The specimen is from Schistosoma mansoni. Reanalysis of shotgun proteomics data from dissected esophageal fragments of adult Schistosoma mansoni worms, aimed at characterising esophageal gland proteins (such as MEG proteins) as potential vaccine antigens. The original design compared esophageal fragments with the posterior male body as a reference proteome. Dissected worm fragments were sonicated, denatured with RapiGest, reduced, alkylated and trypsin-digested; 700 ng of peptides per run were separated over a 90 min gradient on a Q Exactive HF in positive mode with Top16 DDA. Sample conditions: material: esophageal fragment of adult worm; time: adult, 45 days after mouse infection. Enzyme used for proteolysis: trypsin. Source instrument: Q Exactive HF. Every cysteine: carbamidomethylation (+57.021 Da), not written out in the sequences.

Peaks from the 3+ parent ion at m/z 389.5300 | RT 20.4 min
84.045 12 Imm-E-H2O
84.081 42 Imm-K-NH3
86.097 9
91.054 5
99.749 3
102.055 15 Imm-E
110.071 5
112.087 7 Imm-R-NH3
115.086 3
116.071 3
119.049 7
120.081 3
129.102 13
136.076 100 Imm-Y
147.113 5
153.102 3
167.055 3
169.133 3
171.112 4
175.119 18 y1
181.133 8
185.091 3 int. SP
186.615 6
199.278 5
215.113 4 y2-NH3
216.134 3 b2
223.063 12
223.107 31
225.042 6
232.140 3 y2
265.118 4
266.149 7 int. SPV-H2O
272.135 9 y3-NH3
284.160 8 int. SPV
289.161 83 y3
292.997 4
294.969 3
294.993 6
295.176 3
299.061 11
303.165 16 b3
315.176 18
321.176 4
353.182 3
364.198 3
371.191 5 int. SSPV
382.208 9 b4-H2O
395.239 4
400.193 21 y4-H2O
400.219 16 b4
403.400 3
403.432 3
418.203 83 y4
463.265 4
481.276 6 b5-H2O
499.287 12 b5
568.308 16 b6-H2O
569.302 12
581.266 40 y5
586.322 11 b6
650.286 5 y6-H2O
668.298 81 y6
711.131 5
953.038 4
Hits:
1. KSSPVSYEGGR, 99%
Molecular formula: C49H79N15O18; Precursor error: -3.9 ppm; Matched intensity: 73%; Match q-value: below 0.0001; Observed mass: 1165.568 Da